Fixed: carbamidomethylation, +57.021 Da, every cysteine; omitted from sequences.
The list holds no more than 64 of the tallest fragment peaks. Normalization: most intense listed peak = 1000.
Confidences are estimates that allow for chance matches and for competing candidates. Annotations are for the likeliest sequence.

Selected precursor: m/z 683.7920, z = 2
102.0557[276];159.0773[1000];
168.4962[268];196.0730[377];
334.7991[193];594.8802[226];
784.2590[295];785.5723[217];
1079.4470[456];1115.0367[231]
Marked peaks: 1079.4470 [y9], 159.0773 [b2], 102.0557 [immonium E]
Assignment: TGEPDEEEGTFR (confidence 60%)
Measured neutral mass: 1365.569 Da

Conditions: Biological source: Mus musculus. Sample details: material: heart mitochondria; extract: digitonin, BN-PAGE gel slices. Cleavage enzyme: trypsin. The experiment used Q Exactive as its mass spectrometer. Fragment peaks have been charge-reduced to 1+ wherever their charge could be determined.